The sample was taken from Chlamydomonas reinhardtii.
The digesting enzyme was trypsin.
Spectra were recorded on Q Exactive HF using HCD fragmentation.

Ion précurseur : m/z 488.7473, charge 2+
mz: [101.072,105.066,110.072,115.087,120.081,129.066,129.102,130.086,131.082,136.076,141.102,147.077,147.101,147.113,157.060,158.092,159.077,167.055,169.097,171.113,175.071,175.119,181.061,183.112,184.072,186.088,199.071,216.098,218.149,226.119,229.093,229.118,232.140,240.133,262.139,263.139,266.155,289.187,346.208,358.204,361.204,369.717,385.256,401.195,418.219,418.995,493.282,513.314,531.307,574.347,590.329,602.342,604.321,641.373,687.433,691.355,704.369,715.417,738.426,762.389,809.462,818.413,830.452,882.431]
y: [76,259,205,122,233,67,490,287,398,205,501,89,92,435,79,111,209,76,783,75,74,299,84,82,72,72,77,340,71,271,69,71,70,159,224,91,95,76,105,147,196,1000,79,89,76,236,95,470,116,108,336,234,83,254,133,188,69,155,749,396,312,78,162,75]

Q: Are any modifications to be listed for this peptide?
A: No reportable modification.

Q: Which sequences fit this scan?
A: SANNPFGAAK
Estimated confidence: confident, 99%

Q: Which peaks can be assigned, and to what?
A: 147.113 (y1), 218.149 (y2), 289.187 (y3), 346.208 (y4), 590.329 (y6), 704.369 (y7), 818.413 (y8), 159.077 (b2), 129.102 (y1-H2O), 130.086 (y1-NH3), 401.195 (y8-NH3++), 131.082 (a2), 120.081 (F immonium)

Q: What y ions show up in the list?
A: y1, y2, y3, y4, y6, y7 and y8.

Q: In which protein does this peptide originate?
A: Uncharacterized protein (CHLRE_06g252850v5, A0A2K3DM22), residues 28 to 37 (not unique: other genes encoding it, 2).

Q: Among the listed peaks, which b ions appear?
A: b2.

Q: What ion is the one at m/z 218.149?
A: m/z: 218.149 | Ion: y2 | Description: the last 2 residues (AK), charge 1+